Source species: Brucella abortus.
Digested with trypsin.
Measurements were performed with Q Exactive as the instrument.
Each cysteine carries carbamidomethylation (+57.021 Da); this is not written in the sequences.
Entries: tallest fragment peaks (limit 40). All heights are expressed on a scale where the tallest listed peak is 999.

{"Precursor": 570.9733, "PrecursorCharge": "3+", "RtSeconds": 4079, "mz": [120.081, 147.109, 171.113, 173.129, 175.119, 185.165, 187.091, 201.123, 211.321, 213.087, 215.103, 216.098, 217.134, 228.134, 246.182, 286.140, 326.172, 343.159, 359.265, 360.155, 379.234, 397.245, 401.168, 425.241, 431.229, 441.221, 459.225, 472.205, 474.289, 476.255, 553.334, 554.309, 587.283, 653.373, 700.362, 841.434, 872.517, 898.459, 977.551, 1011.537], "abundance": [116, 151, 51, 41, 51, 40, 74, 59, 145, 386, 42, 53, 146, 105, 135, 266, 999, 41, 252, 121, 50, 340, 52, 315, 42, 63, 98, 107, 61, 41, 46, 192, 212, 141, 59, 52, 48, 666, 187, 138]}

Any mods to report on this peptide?
The answer is no.

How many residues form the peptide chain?
The peptide has 15 residues.

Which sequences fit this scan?
PFDVQLIGGMVLHER
P(correct): 98%

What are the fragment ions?
120.081 → immonium F
175.119 → y1
217.134 → a2
228.134 → int IGG
343.159 → int DVQ
360.155 → b3
431.229 → a4
441.221 → y3
459.225 → b4
554.309 → y4
587.283 → b5
653.373 → y5
700.362 → b6
841.434 → y7
898.459 → y8
1011.537 → y9

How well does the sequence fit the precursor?
The calculated m/z is 570.9714, so the error is +3.4 ppm.

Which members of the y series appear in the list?
y1, y3, y4, y5, y7, y8 and y9.